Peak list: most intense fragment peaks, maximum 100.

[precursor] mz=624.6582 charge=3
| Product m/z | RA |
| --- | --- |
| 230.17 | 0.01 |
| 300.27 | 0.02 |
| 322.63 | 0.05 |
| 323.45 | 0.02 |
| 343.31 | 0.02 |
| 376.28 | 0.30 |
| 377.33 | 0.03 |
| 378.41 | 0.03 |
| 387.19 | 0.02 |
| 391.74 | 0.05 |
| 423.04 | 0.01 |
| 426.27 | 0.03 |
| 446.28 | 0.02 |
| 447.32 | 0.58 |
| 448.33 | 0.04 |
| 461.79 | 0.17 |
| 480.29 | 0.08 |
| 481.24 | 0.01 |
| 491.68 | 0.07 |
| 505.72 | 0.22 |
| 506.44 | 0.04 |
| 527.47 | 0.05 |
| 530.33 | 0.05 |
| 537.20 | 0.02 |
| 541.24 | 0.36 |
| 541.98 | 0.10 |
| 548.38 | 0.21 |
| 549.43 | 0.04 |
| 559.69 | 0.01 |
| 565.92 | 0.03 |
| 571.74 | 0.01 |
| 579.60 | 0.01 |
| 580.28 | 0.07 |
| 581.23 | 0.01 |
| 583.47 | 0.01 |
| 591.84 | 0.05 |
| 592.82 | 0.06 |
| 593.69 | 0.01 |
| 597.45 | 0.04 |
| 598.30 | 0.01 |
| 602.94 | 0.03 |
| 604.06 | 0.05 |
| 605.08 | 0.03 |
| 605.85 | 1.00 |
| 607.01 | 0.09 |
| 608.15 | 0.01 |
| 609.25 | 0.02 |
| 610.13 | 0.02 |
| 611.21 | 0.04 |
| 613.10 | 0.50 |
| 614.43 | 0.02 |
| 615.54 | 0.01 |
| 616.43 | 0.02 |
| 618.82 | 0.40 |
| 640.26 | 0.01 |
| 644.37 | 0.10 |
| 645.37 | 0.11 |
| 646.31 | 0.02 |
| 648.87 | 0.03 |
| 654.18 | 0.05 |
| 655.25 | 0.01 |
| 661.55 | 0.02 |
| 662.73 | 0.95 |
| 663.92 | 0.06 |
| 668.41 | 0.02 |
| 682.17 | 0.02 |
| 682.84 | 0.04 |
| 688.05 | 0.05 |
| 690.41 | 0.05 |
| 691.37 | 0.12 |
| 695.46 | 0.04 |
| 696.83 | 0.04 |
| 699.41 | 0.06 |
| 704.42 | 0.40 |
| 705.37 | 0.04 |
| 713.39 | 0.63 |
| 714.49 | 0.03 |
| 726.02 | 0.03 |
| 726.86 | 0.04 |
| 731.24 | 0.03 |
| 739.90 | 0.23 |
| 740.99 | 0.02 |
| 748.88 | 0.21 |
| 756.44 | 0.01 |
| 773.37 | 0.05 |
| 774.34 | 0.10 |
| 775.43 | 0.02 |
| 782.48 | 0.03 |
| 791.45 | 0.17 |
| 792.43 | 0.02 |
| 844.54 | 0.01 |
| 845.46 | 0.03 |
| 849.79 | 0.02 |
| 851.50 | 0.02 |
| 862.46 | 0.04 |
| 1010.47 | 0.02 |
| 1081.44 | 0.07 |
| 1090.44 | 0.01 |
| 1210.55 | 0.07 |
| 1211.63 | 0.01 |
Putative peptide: (tmt)-IHMGNC(nem)AENTAK(tmt)
Match confidence: high
Also possible: none in contention
PTMs: a TMT 6/10/11-plex tag on the N-terminus, N-ethylmaleimide on C6 and a TMT 6/10/11-plex tag on K12 | Formula: C73[13C]8H132N20[15N]2O24S2 | Calculated monoisotopic mass: 1870.9435 Da | Explained intensity: 71% | Cleavages seen: 9 of 11 | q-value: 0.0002 | Protein match: Acetyl-CoA acetyltransferase, mitochondrial (Acat1, Q8QZT1) | Neutral mass: 1870.953 Da
Assigned peaks:
376.28: y1
377.33: y1 iso1
391.74: b5++
447.32: y2
448.33: y2 iso1
480.29: b2
481.24: b2 iso1
505.72: b6++
530.33: y3-H2O
541.24: b7++
548.38: y3
549.43: y3 iso1
602.94: y8++
605.85: b8++
618.82: prec-H2O+++
644.37: y4-H2O
645.37: y4-NH3
646.31: y4-NH3 iso1
662.73: b9++
668.41: b4
696.83: y10++
704.42: b10-H2O++
713.39: b10++
739.90: b11-H2O++
748.88: b11++
774.34: y5-NH3
775.43: y5-NH3 iso1
782.48: b5
791.45: y5
792.43: y5 iso1
845.46: y6-NH3
862.46: y6
1010.47: b6
1081.44: b7
1210.55: b8
1211.63: b8 iso1

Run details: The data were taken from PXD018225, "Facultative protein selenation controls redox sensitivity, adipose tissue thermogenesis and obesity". The sample under study is from Mus musculus. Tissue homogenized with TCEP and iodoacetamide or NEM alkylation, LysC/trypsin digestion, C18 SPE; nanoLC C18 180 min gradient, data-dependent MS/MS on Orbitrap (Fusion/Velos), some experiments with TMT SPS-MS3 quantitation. Cleavage enzyme: trypsin. Instrument: LTQ Orbitrap Velos; fragmentation: CID. MS2 resolution: low (0.5 m/z tolerance).